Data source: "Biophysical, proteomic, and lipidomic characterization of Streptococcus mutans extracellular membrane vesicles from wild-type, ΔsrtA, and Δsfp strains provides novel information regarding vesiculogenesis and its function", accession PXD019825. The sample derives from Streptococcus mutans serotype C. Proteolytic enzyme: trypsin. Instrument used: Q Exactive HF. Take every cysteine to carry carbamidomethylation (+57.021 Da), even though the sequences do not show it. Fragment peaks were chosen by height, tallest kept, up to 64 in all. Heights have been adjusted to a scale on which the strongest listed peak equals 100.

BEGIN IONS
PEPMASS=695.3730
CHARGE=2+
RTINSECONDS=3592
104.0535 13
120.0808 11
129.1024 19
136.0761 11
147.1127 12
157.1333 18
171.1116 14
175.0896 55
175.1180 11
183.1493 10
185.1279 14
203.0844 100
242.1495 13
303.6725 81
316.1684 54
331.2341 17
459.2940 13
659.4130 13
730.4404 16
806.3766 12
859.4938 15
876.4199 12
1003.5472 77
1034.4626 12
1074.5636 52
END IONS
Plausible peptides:
1. MALAGSEASLQLAK - high, 99%
Modified residues: none | Elemental formula: C59H104N16O20S | Monoisotopic mass: 1388.7334 Da | Intensity explained: 74% | Bond coverage: 9 of 13 | Protein match: Aldehyde-alcohol dehydrogenase (adhE, A0AAX1K2M4) | Residues: 49-62 | Measured neutral mass: 1388.731 Da | Peptide ends: one end was not made by the enzyme | Stretches of unproven order: M1-A2, G5-S6, S9-L10, L12-A13
Peaks accounted for:
mz,ion
147.1127,y1+
331.2341,y3+
459.2940,y4+
659.4130,y6+
730.4404,y7+
859.4938,y8+
1003.5472,y10+
1074.5636,y11+
203.0844,b2+
316.1684,b3+
129.1024,y1-H2O+
175.0896,a2+
157.1333,int AL-CO
185.1279,int AL
242.1495,int LQ
104.0535,imm(M)